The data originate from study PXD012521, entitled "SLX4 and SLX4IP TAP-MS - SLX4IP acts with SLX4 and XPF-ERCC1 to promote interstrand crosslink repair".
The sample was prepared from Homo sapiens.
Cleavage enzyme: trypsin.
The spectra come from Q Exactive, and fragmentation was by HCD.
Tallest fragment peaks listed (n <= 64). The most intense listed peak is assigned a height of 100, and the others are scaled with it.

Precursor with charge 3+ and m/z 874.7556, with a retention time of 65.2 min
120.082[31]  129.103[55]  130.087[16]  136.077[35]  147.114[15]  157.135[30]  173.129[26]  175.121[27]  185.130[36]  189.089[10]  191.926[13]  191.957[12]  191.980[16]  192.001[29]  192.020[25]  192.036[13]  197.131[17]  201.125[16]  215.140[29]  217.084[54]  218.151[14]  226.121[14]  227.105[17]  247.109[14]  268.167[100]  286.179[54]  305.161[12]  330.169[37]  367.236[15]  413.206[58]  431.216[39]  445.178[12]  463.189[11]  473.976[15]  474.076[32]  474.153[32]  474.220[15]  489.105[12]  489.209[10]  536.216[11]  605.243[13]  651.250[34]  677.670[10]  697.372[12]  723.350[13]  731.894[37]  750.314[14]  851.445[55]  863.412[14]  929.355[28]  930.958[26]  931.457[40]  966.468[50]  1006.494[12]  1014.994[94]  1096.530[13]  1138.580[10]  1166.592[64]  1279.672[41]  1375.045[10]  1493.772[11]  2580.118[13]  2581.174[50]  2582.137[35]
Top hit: TDITYPAGFM[Dioxidation]DVISIDKTGENFR
Match probability: 85%
Also possible: none close
Chemical formula: C115H176N28O40S | Calculated monoisotopic mass: 2621.2319 Da | Precursor mass error: +5.0 ppm | Backbone bonds with an ion: 12 of 22 | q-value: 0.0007 | Residues whose order the peaks leave open: T1-D2, P6-A7, G8-F9, D11-V12, S14-D16, T18-F22
Annotated peaks:
120.082[31][imm. F]  129.103[55][?]  130.087[16][?]  136.077[35][imm. Y]  147.114[15][?]  157.135[30][?]  173.129[26][?]  175.121[27][y_1]  185.130[36][?]  189.089[10][a_2]  191.926[13][?]  191.957[12][?]  191.980[16][?]  192.001[29][?]  192.020[25][?]  192.036[13][?]  197.131[17][?]  201.125[16][?]  215.140[29][?]  217.084[54][b_2]  218.151[14][?]  226.121[14][int PAG]  227.105[17][?]  247.109[14][?]  268.167[100][?]  286.179[54][?]  305.161[12][y_2-NH3]  330.169[37][b_3]  367.236[15][?]  413.206[58][b_4-H2O]  431.216[39][b_4]  445.178[12][?]  463.189[11][?]  473.976[15][?]  474.076[32][?]  474.153[32][?]  474.220[15][?]  489.105[12][?]  489.209[10][?]  536.216[11][?]  605.243[13][?]  651.250[34][int PAGFM[Dioxidation]D]  677.670[10][?]  697.372[12][?]  723.350[13][y_6]  731.894[37][?]  750.314[14][?]  851.445[55][y_7]  863.412[14][?]  929.355[28][?]  930.958[26][y_16^2+]  931.457[40][y_16^2+ 13C]  966.468[50][b_9]  1006.494[12][y_18-NH3^2+]  1014.994[94][y_18^2+]  1096.530[13][y_19^2+]  1138.580[10][?]  1166.592[64][y_10]  1279.672[41][y_11]  1375.045[10][?]  1493.772[11][y_13]  2580.118[13][?]  2581.174[50][?]  2582.137[35][?]